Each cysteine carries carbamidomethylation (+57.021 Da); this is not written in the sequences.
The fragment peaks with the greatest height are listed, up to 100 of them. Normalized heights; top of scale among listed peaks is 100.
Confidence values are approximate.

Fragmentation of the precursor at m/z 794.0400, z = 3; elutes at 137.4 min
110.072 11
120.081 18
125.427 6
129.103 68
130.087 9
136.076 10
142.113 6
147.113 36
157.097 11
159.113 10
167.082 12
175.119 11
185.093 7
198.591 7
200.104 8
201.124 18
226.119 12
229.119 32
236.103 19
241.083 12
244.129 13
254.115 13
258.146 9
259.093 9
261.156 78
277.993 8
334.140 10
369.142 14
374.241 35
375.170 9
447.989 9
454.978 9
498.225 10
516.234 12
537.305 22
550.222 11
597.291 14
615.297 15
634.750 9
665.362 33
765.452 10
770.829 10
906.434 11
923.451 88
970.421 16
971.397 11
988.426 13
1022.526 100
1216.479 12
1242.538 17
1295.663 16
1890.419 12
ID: VGEETVGDNSPSSVVEEQYLNK
Confidence: strong
Alternatives: none
Mods: none; Elemental formula: C100H158N26O41; Calculated monoisotopic mass: 2379.1078 Da; Mass error: -4.0 ppm; Matched intensity: 73%; Bond coverage: 12 of 21; From protein: Transcription factor TFIIIB component B'' homolog (BDP1, A6H8Y1); Position in protein: 1772-1793; Measured neutral mass: 2379.098 Da
Peak identities: 147.113: y1, 261.156: y2, 374.241: y3, 537.305: y4, 665.362: y5, 923.451: y7, 1022.526: y8, 1295.663: y11, 157.097: b2, 516.234: b5, 615.297: b6, 988.426: b10, 130.087: y1-NH3, 244.129: y2-NH3, 906.434: y7-NH3, 498.225: b5-H2O, 597.291: b6-H2O, 970.421: b10-H2O, 971.397: b10-NH3, 129.103: a2, 258.146: a3, 167.082: int. SP-H2O, 185.093: int. SP, 201.124: int. TV, 229.119: int. VE, 241.083: int. EE-H2O, 259.093: int. EE, 136.076: immonium Y

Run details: Taxon: Homo sapiens. Experimental condition: strain: HEK293T; material: cells; method: Q Exactive, data-dependent MS/MS. Proteolytic enzyme: trypsin. Fragmentation was carried out by HCD.